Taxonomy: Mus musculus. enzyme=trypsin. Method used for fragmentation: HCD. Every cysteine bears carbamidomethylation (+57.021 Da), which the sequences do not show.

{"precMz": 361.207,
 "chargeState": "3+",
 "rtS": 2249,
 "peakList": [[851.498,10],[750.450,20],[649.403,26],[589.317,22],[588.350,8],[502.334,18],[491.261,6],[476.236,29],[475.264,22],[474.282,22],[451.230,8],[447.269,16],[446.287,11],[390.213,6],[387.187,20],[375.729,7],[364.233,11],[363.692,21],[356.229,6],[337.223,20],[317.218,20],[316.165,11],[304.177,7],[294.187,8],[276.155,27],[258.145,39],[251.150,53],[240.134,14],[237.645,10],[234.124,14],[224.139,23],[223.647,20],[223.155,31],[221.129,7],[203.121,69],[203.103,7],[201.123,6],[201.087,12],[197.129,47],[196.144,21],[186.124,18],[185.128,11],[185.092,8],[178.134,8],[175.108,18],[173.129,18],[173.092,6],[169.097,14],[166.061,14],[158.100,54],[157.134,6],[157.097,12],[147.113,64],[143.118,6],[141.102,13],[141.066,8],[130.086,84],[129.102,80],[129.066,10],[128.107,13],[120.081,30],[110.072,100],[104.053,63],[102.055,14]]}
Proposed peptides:
1. QLLHLAEEK via the M+1 peak (90%)
Mods: none
Calculated monoisotopic mass: 1079.5975 Da
Share of listed intensity explained: 45%
Precursor neutral mass: 1080.599 Da (M+1 peak)
Order taken from the database: Q1-L3
Matched peaks: Imm-E at 102.055, Imm-H at 110.072, y1-H2O at 129.102, y1-NH3 at 130.086, y1 at 147.113, y3(2+) at 203.103, b2-H2O at 224.139, b4-H2O(2+) at 237.645, y2-H2O at 258.145, y2 at 276.155, b5-H2O(2+) at 294.187, b3-H2O at 337.223, y6(2+) at 363.692, LLH internal at 364.233, y3-H2O at 387.187, HLAE internal at 451.230, b4-H2O at 474.282, b4-NH3 at 475.264, y4 at 476.236, b5-NH3 at 588.350, y5 at 589.317